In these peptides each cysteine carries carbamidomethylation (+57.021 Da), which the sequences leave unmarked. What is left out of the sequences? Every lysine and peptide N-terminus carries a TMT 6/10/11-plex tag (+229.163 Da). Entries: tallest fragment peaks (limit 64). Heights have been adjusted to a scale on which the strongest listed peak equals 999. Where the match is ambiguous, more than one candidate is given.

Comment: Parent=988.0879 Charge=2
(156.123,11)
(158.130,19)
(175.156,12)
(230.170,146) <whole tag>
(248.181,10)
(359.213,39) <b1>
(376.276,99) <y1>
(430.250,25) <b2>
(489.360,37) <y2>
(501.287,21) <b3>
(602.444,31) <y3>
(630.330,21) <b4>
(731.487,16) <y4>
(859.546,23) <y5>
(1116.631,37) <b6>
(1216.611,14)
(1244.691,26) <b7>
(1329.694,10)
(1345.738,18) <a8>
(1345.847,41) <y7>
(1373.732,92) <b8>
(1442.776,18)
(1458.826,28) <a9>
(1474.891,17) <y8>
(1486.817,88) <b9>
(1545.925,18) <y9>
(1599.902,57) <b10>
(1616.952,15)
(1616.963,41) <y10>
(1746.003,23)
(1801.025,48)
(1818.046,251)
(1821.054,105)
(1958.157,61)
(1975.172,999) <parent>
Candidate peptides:
#1 EAAEKEQELLK, probability 0.99
Formula: C79[13C]12H154N17[15N]3O27 | Calculated mass: 1974.1606 Da | Intensity explained: 76% | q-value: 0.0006 | Species: Homo sapiens | Order not fixed by the main ion series: K5-E6

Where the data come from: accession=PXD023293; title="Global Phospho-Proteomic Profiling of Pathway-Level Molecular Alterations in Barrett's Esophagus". The material is from Homo sapiens. Conditions of this sample: material: esophageal biopsy; multiplexed: Barrett's esophagus, paired adjacent normal and non-Barrett's control biopsies. Peptides were produced with trypsin as the protease. Instrument: Q Exactive HF-X. Processing: isotope clusters collapsed and converted to charge 1; other peaks left as measured.